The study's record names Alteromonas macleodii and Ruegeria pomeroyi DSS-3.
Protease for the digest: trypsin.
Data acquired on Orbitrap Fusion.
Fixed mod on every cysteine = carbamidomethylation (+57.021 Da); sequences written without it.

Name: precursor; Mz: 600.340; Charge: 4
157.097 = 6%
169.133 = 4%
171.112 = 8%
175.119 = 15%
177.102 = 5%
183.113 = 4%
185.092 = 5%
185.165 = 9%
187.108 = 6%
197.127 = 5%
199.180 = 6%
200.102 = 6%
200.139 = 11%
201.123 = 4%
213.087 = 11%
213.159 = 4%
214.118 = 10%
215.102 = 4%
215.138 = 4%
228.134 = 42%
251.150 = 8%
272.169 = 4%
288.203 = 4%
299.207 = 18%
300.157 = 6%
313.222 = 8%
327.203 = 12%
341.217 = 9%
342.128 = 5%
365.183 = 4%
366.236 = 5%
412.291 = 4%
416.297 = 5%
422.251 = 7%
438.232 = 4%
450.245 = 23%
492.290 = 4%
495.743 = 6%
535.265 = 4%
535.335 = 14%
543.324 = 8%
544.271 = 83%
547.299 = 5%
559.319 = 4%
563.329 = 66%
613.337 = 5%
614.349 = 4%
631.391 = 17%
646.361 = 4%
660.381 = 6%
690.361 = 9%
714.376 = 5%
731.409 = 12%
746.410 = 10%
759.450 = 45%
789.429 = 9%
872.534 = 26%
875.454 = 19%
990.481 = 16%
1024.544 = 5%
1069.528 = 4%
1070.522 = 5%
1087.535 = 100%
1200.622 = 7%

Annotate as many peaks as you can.
175.119	y1
288.203	y2
416.297	y3
631.391	y5
746.410	y6
875.454	y7
438.232	y7++
990.481	y8
495.743	y8++
1087.535	y9
544.271	y9++
1200.622	y10
714.376	y13++
547.299	y15+++
450.245	b5
563.329	b6
660.381	b7
759.450	b8
872.534	b9
543.324	b12++
200.139	y3-NH3++
1069.528	y9-H2O
535.265	y9-H2O++
422.251	a5
535.335	a6
157.097	int. VG
169.133	int. PV-CO
185.092	int. PD-CO
185.165	int. VI-CO
197.127	int. PV
213.087	int. PD
213.159	int. VI
214.118	int. VGG
228.134	int. GGI
251.150	int. HI
327.203	int. IVGG
341.217	int. GGII
342.128	int. PDE
1070.522	y9-H2O iso1

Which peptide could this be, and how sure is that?
* AGLAHIPVIVGGIIPDEDSQKLR (confidence 99%)
Apparently also in the isolation window: IGEIVMEALAR (2+), giving b2 171.112, b3 300.157, y5 559.319, y6 690.361, y7 789.429